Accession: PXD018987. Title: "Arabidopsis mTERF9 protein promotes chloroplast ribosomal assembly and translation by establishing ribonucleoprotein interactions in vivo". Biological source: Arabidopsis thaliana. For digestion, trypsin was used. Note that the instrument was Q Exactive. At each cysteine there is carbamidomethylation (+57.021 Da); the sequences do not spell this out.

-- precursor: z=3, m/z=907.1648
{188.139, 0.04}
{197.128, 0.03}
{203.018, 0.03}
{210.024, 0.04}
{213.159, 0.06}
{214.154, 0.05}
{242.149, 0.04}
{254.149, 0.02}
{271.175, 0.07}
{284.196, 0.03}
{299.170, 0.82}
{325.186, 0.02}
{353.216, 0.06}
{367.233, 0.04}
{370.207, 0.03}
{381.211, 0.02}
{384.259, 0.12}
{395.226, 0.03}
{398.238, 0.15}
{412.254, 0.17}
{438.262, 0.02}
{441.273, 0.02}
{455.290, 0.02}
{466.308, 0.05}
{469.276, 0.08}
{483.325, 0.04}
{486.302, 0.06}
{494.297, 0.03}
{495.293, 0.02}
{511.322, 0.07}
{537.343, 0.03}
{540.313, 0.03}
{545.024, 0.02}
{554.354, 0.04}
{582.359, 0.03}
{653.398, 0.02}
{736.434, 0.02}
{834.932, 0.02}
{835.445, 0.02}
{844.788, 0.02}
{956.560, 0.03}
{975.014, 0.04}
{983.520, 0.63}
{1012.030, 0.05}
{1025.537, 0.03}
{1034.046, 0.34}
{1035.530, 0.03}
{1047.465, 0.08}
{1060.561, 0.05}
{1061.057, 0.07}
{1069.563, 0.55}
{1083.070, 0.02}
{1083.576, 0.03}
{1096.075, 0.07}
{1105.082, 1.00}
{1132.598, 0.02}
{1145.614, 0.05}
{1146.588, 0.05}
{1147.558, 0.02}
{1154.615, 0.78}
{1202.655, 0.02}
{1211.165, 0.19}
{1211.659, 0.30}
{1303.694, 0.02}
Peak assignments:
- internal-IV, 213.159
- internal-QI-28, 214.154
- internal-QI, 242.149
- a(3), 271.175
- internal-IVA, 284.196
- b(3), 299.170
- a(4), 384.259
- b(4)-17, 395.226
- internal-GQIV, 398.238
- b(4), 412.254
- y(4)-17, 469.276
- a(5), 483.325
- y(4), 486.302
- b(5)-17, 494.297
- b(5), 511.322
- b(6), 582.359
- b(7), 653.398
- b(8)-18, 736.434
- y(14)^2, 834.932
- y(8), 956.560
- y(17)-17^2, 975.014
- y(17)^2, 983.520
- y(18)-17^2, 1025.537
- y(18)^2, 1034.046
- y(19)-18^2, 1060.561
- y(19)-17^2, 1061.057
- y(19)^2, 1069.563
- y(20)-18^2, 1096.075
- y(20)^2, 1105.082
- y(21)-18^2, 1145.614
- y(21)^2, 1154.615
- y(22)^2, 1211.165
- y(22)^2 M+1, 1211.659
- y(24)^2, 1303.694
Candidate sequences:
1. IGQIVAATPSLFSYSVENSLRPTIR [high, 90%]
PTMs: none; Chemical formula: C122H199N33O37; Theoretical neutral mass: 2718.4705 Da; Precursor mass error: +0.8 ppm; Share of listed intensity explained: 86%; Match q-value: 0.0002; Observed mass: 2718.473 Da; Residues the ladder does not order: G2-Q3, P9-L11, F12-E17, N18-R21, P22-R25